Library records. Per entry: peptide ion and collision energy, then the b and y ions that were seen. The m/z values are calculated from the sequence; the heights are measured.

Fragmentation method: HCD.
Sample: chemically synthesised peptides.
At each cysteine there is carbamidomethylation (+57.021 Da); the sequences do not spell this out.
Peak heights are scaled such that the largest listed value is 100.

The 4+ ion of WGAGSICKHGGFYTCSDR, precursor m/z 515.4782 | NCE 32
175.1190 34 "y1",
244.1080 11 "b2",
269.1079 10 "y4++",
290.1459 9 "y2",
315.1452 2 "b3",
319.6318 10 "y5++",
377.1779 60 "y3",
537.2086 100 "y4",
582.2559 3 "y15+++",
600.2485 2 "y10++",
624.9420 3 "y17+++",
629.7929 3 "b12++",
638.2562 69 "y5",
711.3246 2 "b13++",
744.3113 8 "y12++",
801.3196 8 "y6",
872.8801 3 "y15++",
1062.4309 6 "y9"

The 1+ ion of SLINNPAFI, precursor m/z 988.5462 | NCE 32
201.1234 47 "b2",
279.1703 64 "y2",
314.2074 18 "b3",
350.2074 6 "y3",
428.2504 18 "b4",
447.2602 100 "y4",
542.2933 28 "b5",
561.3031 7 "y5",
639.3461 7 "b6",
675.3461 6 "y6",
710.3832 5 "b7",
857.4516 5 "b8"

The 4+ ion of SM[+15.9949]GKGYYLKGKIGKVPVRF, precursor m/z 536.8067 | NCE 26
166.0863 78 "y1",
235.0747 7 "b2",
259.6579 25 "y4++",
309.1921 6 "y5++",
322.1874 1 "y2",
402.1733 2 "b7++",
410.2678 4 "y11+++",
447.9625 4 "y12+++",
458.2924 1 "y8++",
502.3169 2 "y13+++",
509.9499 31 "b14+++",
518.3085 84 "y4",
542.9727 100 "b15+++",
550.8506 19 "y10++",
575.6785 6 "y15+++",
608.3464 5 "b17+++",
614.8981 17 "y11++",
618.3768 9 "y16+++",
637.3840 50 "y17+++",
640.2759 2 "b6",
660.3801 2 "b18+++",
671.4401 6 "y12++",
686.3958 2 "y18+++",
700.3738 3 "b13++",
764.4213 7 "b14++",
803.3392 4 "b7",
813.9554 7 "b15++",
916.4233 4 "b8"

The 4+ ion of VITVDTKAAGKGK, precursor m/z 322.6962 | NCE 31
147.1128 10 "y1",
204.1343 35 "y2",
213.1598 12 "b2",
230.6475 3 "y5++",
254.1607 10 "y8+++",
266.1661 6 "y6++",
325.5258 1 "y10+++",
330.2136 22 "y7++",
332.2292 8 "y3",
380.7374 41 "y8++",
389.2507 29 "y4",
438.2509 51 "y9++",
460.2878 47 "y5",
478.7742 5 "b10++",
487.7851 22 "y10++",
531.3250 100 "y6",
538.3090 16 "y11++",
659.4199 20 "y7",
760.4676 11 "y8",
875.4945 20 "y9"

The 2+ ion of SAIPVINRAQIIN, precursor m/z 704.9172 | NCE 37
133.0608 54 "y1",
159.0764 43 "b2",
246.1448 34 "y2",
272.1605 17 "b3",
359.2289 2 "y3",
369.2133 6 "b4",
468.2816 3 "b5",
487.2875 1 "y4",
525.8063 1 "b10++",
569.3406 1 "y10++",
581.3657 2 "b6",
714.4257 6 "y6",
828.4686 21 "y7",
851.5098 3 "b8",
922.5469 2 "b9",
941.5527 40 "y8",
1040.6211 16 "y9",
1050.6055 14 "b10",
1137.6738 100 "y10",
1163.6896 8 "b11",
1250.7579 1 "y11",
1276.7736 1 "b12"

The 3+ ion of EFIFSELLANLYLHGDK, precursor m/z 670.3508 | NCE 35
147.1128 28 "y1",
262.1397 7 "y2",
277.1183 81 "b2",
319.1612 37 "y3",
390.2024 13 "b3",
456.2201 69 "y4",
480.2509 7 "y8++",
515.7695 11 "y9++",
537.2708 5 "b4",
569.3042 39 "y5",
572.3115 28 "y10++",
628.8535 20 "y11++",
693.3748 15 "y12++",
732.3675 61 "y6",
736.8908 30 "y13++",
810.4250 31 "y14++",
845.4516 30 "y7",
959.4945 68 "y8",
1030.5316 100 "y9",
1143.6157 60 "y10",
1256.6997 23 "y11",
1472.7744 7 "y13"

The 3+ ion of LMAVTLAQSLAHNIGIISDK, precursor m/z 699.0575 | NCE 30
147.1128 5 "y1",
175.0895 2 "y3++",
245.1318 49 "b2",
262.1397 3 "y2",
316.1689 37 "b3",
349.1718 14 "y3",
415.2374 6 "b4",
462.2558 12 "y4",
516.2850 3 "b5",
632.3614 9 "y6",
634.3539 7 "y12++",
698.3832 9 "y13++",
733.9017 35 "y14++",
745.4454 4 "y7",
790.4437 27 "y15++",
840.9676 78 "y16++",
859.4883 8 "y8",
890.5018 35 "y17++",
917.5164 7 "b18++",
926.0204 100 "y18++",
991.5406 18 "y19++",
996.5472 10 "y9",
1067.5844 10 "y10",
1180.6685 4 "y11",
1267.7004 7 "y12",
1395.7590 3 "y13",
1466.7961 4 "y14"

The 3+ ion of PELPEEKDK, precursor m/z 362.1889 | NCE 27
147.1128 34 "y1",
227.1026 100 "b2",
260.1423 19 "y4++",
262.1397 31 "y2",
340.1867 100 "b3",
373.1900 100 "y6++",
390.2347 23 "y3",
429.7320 15 "y7++",
437.2395 24 "b4",
519.2773 31 "y4",
566.2820 21 "b5",
648.3199 19 "y5",
745.3727 77 "y6"

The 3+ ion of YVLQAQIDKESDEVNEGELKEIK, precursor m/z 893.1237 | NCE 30
147.1128 14 "y1",
260.1969 22 "y2",
263.1390 100 "b2",
376.2231 20 "b3",
389.2395 11 "y3",
408.7449 2 "y7++",
473.2662 3 "y8++",
504.2816 12 "b4",
517.3344 12 "y4",
530.2877 14 "y9++",
530.2953 14 "b9++",
575.3188 10 "b5",
579.8219 10 "y10++",
630.4185 13 "y5",
644.3432 6 "y11++",
695.8461 6 "b12++",
703.3774 7 "b6",
745.3727 2 "y13++",
759.4611 4 "y6",
760.3674 6 "b13++",
809.8940 3 "y14++",
809.9016 3 "b14++",
816.4825 40 "y7",
866.9230 2 "b15++",
873.9415 10 "y15++",
931.4443 18 "b16++",
931.4549 18 "y16++",
945.5251 13 "y8",
987.9969 13 "y17++",
1052.0262 13 "y18++",
1059.5681 41 "y9",
1059.5834 41 "b9",
1087.5448 40 "y19++",
1151.5741 19 "y20++",
1158.6365 8 "y10",
1188.6259 2 "b10",
1208.1161 34 "y21++",
1209.5872 12 "b21++",
1275.6580 2 "b11",
1287.6791 7 "y11",
1390.6849 4 "b12",
1402.7061 4 "y12",
1489.7380 7 "y13",
1519.7275 5 "b13",
1618.7806 6 "y14",
1618.7959 6 "b14",
1746.8756 1 "y15",
1861.9026 2 "y16"

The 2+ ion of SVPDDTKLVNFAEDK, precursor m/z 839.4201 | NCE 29
147.1128 5 "y1",
187.1077 5 "b2",
262.1397 11 "y2",
284.1605 1 "b3",
391.1823 4 "y3",
462.2195 4 "y4",
532.2928 1 "y9++",
582.8166 3 "y10++",
609.2878 4 "y5",
615.2620 1 "b6",
640.3301 6 "y11++",
697.8436 4 "y12++",
723.3308 11 "y6",
743.3570 1 "b7",
746.3699 100 "y13++",
795.9041 1 "y14++",
822.3992 11 "y7",
856.4411 1 "b8",
935.4833 12 "y8",
955.5095 1 "b9",
1063.5782 5 "y9",
1069.5524 1 "b10",
1164.6259 5 "y10",
1279.6528 2 "y11",
1287.6580 1 "b12",
1394.6798 2 "y12",
1416.7006 1 "b13",
1491.7325 9 "y13",
1531.7275 1 "b14"

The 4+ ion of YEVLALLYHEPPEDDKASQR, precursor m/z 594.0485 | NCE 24
175.1190 1 "y1",
293.1132 42 "b2",
295.1745 3 "y5++",
352.6879 8 "y6++",
390.2096 1 "y3",
392.1816 10 "b3",
410.2014 1 "y7++",
461.2467 3 "y4",
470.2199 1 "y12+++",
505.2657 2 "b4",
523.2491 1 "y9++",
524.5743 2 "y13+++",
562.2690 4 "y14+++",
571.7755 10 "y10++",
576.3028 3 "b5",
589.3416 1 "y5",
599.9637 8 "y15+++",
623.6428 26 "y16+++",
636.2968 2 "y11++",
661.3375 46 "y17+++",
661.9948 30 "b17+++",
689.3868 2 "b6",
694.3602 100 "y18+++",
704.3686 1 "y6",
704.8262 6 "y12++",
737.3745 15 "y19+++",
786.3578 6 "y13++",
842.8999 5 "y14++",
899.4420 3 "y15++",
934.9605 6 "y16++",
991.5025 1 "y17++",
992.4885 1 "b17++",
1142.5437 1 "y10"

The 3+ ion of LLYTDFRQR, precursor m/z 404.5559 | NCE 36
175.1190 20 "y1",
227.1754 6 "b2",
230.1430 2 "y3++",
303.1775 13 "y2",
303.6772 100 "y4++",
361.1906 5 "y5++",
411.7145 11 "y6++",
459.2786 1 "y3",
493.2462 45 "y7++",
549.7881 15 "y8++",
606.3470 4 "y4",
721.3740 3 "y5",
822.4217 4 "y6",
985.4850 1 "y7"